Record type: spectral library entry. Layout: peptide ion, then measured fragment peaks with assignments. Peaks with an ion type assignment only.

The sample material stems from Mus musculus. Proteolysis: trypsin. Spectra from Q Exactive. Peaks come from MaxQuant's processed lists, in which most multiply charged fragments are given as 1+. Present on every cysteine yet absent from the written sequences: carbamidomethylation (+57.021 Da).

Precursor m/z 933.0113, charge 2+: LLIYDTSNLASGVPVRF
```text
120.081:13 imm. F
136.076:20 imm. Y
199.181:50 a2+
227.175:88 b2+
322.187:10 y2+
340.260:17 b3+
392.180:10 int IYD
493.230:6 int IYDT
501.282:12 y4-NH3+
518.309:100 y4+
674.401:16 y6+
761.433:29 y7+
832.469:45 y8+
945.553:15 y9+
1059.594:18 y10+
1146.628:23 y11+
1247.677:31 y12+
1362.704:40 y13+
1525.763:52 y14+
1638.849:14 y15+
```
Certainty: secure

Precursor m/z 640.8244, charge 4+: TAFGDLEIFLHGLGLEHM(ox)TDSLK
```text
110.072:13 imm. H
120.081:100 imm. F
129.102:7 y1-H2O+
130.086:6 y1-NH3+
145.097:91 a2+
147.113:10 y1+
173.092:46 b2+
177.102:7 int FG-CO
201.123:10 int SL
205.097:10 int FG
215.139:5 int LE-CO
229.118:4 int DL
243.134:11 int LE
251.150:4 int LH
261.159:4 int IF
286.139:8 int GDL
320.124:35 int FGD
347.229:12 y3+
358.161:6 int DLE
390.202:4 int EIF
398.219:5 int FLH
415.182:11 int GDLE
433.207:4 int FGDL
646.341:3 y6-CH4SO+
710.335:5 y6+
847.397:9 y7+
976.441:4 y8+
1082.544:7 y10-CH4SO+
1089.556:5 b10-H2O+
1146.544:11 y10+
1252.652:14 y12-CH4SO+
1259.626:4 y11+
1316.651:23 y12+
1389.711:23 y13-CH4SO+
1453.707:38 y13+
1502.789:5 y14-CH4SO+
1566.789:20 y14+
1649.865:13 y15-CH4SO+
1762.945:15 y16-CH4SO+
1826.941:27 y16+
1891.988:10 y17-CH4SO+
1937.987:10 y17-H2O+
1955.987:23 y17+
2005.071:7 y18-CH4SO+
2069.073:13 y18+
2120.107:4 y19-CH4SO+
2177.127:4 y20-CH4SO+
2184.107:5 y19+
2241.119:20 y20+
2388.181:5 y21+
```
Certainty: secure